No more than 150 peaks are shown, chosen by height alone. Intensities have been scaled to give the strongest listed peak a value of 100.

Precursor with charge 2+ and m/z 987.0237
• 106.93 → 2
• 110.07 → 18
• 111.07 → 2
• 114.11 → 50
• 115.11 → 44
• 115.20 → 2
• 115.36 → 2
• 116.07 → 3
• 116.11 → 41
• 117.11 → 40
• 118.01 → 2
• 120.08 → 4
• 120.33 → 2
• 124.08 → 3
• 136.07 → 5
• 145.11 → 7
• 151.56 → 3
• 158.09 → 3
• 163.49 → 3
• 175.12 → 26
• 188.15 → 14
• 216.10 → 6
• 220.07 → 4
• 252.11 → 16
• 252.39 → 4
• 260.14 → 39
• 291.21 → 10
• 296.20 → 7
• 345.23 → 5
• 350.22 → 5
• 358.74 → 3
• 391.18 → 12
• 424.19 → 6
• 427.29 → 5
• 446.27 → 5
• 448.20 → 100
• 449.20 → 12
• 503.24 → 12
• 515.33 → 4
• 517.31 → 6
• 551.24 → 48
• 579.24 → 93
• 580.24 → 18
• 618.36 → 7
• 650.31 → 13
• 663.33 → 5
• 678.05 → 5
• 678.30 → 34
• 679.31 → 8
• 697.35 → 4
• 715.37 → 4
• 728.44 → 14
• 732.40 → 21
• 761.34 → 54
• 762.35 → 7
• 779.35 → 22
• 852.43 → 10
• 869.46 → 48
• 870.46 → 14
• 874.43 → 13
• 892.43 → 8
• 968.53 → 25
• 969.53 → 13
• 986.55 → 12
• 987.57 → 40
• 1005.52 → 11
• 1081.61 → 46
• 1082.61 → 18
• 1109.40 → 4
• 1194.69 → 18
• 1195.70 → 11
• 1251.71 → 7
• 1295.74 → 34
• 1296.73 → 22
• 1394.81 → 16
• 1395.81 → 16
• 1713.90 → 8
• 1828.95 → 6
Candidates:
* (itraq4)-DMGMVTILVHNTASALR - 0.99
Elemental formula: C81[13C]3H145N24[15N]O25S2; Theoretical neutral mass: 1972.0356 Da; Error: -1.4 ppm; Cleavages seen: 14 of 16; Protein: Bifunctional epoxide hydrolase 2 (Ephx2, P34914); Residues: 195-211; Species: Mus musculus; Residues whose order the peaks leave open: S14-L16
Peak annotations: 175.12 (y(1)+), 446.27 (y(4)+), 517.31 (y(5)+), 618.36 (y(6)+), 732.40 (y(7)+), 869.46 (y(8)+), 968.53 (y(9)+), 1081.61 (y(10)+), 1194.69 (y(11)+), 1295.74 (y(12)+), 1394.81 (y(13)+), 1713.90 (y(16)+), 260.14 (b(1)+), 391.18 (b(2)+), 448.20 (b(3)+), 579.24 (b(4)+), 678.30 (b(5)+), 779.35 (b(6)+), 892.43 (b(7)+), 1005.52 (b(8)+), 158.09 (y(1)-NH3+), 715.37 (y(7)-NH3+), 852.43 (y(8)-NH3+), 761.34 (b(6)-H2O+), 874.43 (b(7)-H2O+), 551.24 (a(4)+), 650.31 (a(5)+), 216.10 (int NT), 252.11 (int HN), 350.22 (int LVH), 424.19 (int HNTA), 427.29 (int VTIL), 110.07 (imm(H)), 145.11 (tag ion), 114.11 (reporter ion), 115.11 (reporter ion), 116.11 (reporter ion), 117.11 (reporter ion), 111.07 (imm(H) isotope), 449.20 (b(3)+ isotope), 580.24 (b(4)+ isotope), 679.31 (b(5)+ isotope), 762.35 (b(6)-H2O+ isotope), 870.46 (y(8)+ isotope), 969.53 (y(9)+ isotope), 1082.61 (y(10)+ isotope), 1195.70 (y(11)+ isotope), 1296.73 (y(12)+ isotope), 1395.81 (y(13)+ isotope)

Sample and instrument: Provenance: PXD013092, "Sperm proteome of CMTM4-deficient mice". Sample: Mus musculus. Experimental condition: material: sperm; itraq mix: Cmtm4 knockout and wild type. The protease used was trypsin. The spectra were recorded on Q Exactive.